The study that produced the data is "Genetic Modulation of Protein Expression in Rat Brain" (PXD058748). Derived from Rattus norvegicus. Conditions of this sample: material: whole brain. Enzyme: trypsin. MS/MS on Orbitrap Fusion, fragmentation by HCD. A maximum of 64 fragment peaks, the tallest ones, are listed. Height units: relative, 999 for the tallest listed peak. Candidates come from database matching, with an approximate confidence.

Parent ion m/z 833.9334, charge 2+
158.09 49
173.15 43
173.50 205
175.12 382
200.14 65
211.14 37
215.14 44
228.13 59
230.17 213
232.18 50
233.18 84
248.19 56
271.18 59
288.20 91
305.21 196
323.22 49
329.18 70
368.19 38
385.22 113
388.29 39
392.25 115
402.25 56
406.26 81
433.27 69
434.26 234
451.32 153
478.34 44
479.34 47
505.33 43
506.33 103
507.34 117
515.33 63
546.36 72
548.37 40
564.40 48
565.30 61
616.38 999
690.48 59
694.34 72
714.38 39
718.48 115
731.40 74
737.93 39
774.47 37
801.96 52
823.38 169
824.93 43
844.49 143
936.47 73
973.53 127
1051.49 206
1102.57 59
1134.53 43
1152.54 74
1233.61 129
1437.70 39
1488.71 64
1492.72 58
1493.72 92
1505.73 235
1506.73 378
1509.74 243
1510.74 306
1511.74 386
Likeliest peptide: (tmtpro)-EMEELDTLNIR
ID confidence: firm
Competing matches: none
Modified residues: a TMTpro tag on the N-terminus | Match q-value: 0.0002 | Taxon: Rattus norvegicus | Observed mass: 1665.852 Da
Identified fragments:
  158.09 y1-NH3
  175.12 y1
  200.14 internal-LN-CO
  215.14 internal-TL
  228.13 internal-LN
  271.18 y2-NH3
  288.20 y2
  305.21 whole tag
  329.18 internal-TLN
  385.22 y3-NH3
  402.25 y3
  406.26 a1
  434.26 b1
  515.33 y4
  565.30 b2
  616.38 y5
  694.34 b3
  714.38 y6-NH3
  731.40 y6
  823.38 b4
  824.93 prec-H2O²⁺
  844.49 y7
  936.47 b5
  973.53 y8
  1051.49 b6
  1102.57 y9
  1134.53 b7-H2O
  1152.54 b7
  1233.61 y10